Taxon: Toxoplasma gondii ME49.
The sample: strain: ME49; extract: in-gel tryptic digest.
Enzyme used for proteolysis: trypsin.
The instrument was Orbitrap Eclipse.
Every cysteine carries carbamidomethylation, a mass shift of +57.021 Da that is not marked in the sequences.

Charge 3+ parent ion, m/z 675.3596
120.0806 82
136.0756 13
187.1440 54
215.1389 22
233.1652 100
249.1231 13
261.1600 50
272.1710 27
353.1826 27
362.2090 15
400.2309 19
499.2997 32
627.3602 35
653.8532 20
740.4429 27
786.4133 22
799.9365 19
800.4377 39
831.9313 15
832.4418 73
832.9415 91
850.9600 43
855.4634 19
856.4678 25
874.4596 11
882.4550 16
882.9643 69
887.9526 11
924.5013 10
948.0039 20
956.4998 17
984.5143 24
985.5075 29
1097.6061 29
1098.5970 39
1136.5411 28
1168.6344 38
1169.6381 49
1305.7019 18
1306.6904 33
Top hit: IFTPM[Oxidation]LHALEDLQVQPR
Confidence in the match: very high, 99%
Mods: oxidation on M5 | Molecular formula: C91H146N24O26S | Error: +0.4 ppm | Matched intensity: 47% | Backbone bonds with an ion: 12 of 16 | Source protein: Glucose-6-phosphate 1-dehydrogenase (TGME49_294200, A0A125YWK7) | Position in protein: 495-511 | Observed mass: 2023.057 Da | Stretches of unproven order: I1-F2, P4-L6, P16-R17
Fragment matches:
120.0806 82 immonium F
136.0756 13 none
187.1440 54 none
215.1389 22 none
233.1652 100 a2
249.1231 13 FT internal
261.1600 50 b2
272.1710 27 y2
353.1826 27 none
362.2090 15 b3
400.2309 19 y3
499.2997 32 y4
627.3602 35 y5
653.8532 20 none
740.4429 27 y6
786.4133 22 none
799.9365 19 y14-CH4SO++
800.4377 39 none
831.9313 15 y14++
832.4418 73 none
832.9415 91 none
850.9600 43 none
855.4634 19 y7
856.4678 25 none
874.4596 11 none
882.4550 16 y15++
882.9643 69 none
887.9526 11 none
924.5013 10 none
948.0039 20 none
956.4998 17 none
984.5143 24 y8
985.5075 29 none
1097.6061 29 y9
1098.5970 39 none
1136.5411 28 none
1168.6344 38 y10
1169.6381 49 y10 13C
1305.7019 18 y11
1306.6904 33 none